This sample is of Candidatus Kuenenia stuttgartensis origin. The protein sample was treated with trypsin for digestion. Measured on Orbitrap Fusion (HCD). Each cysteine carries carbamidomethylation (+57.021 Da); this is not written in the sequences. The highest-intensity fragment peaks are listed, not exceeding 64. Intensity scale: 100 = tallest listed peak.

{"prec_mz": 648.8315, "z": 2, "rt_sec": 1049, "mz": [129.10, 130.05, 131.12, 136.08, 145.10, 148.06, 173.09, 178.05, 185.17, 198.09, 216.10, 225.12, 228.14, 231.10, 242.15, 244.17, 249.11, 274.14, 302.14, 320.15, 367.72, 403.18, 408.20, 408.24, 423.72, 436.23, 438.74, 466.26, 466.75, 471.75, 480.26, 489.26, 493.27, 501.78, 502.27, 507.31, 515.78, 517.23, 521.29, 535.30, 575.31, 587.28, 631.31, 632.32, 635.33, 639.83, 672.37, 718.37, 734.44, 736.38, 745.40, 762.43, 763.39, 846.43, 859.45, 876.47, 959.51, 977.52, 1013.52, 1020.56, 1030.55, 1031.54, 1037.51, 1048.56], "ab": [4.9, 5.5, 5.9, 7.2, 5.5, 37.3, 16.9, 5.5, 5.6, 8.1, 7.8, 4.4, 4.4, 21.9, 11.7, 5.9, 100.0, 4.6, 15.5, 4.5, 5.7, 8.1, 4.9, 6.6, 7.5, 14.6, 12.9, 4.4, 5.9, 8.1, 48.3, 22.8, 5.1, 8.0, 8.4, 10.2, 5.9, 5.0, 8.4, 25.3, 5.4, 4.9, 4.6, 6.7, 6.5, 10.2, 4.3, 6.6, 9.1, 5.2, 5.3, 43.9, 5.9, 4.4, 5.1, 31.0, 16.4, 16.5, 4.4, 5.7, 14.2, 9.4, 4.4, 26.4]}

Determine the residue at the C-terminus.
Glutamate, E.

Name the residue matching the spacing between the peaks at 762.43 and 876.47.
Here the gap is 114.04, a match for asparagine (N) with its residue mass of 114.04.

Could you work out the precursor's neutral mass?
Neutral mass = 2 × (m/z − 1.00728) = 1295.648 Da.

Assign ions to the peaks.
148.06 [y1 +E] | 249.11 [y2 +T] | 320.15 [y3 +A] | 242.15 [b2 +LQ] | 436.23 [b4 +GH] | 535.30 [b5 +V] | 762.43 [b7 +NI] | 876.47 [b8 +N] | 438.74 [b8^2] | 977.52 [b9 +T] | 489.26 [b9^2] | 1048.56 [b10 +A] | 575.31 [b11^2 +T] | 130.05 [y1-H2O] | 231.10 [y2-H2O] | 302.14 [y3-H2O] | 403.18 [y4-H2O] | 517.23 [y5-H2O] | 1037.51 [y10-H2O] | 225.12 [b2-NH3] | 632.32 [b6-NH3] | 745.40 [b7-NH3] | 859.45 [b8-NH3] | 959.51 [b9-H2O] | 480.26 [b9-H2O^2] | 1030.55 [b10-H2O] | 1031.54 [b10-NH3] | 515.78 [b10-H2O^2] | 408.24 [a4] | 507.31 [a5] | 734.44 [a7] | 1020.56 [a10] | 639.83 [prec-H2O^2] | 145.10 [internal TA-CO] | 173.09 [internal TA] | 198.09 [internal NT-H2O] | 216.10 [internal NT] | 228.14 [internal NI] | 274.14 [internal TAT] | 408.20 [internal GHVN]

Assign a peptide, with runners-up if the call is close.
LQGHVNINTATE
Certainty: 0.99

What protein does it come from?
Helix-hairpin-helix domain-containing protein (kustc0678, Q1PW28, Kuenenia stuttgartiensis), residues 35 to 46; number of other genes with the same peptide: 2.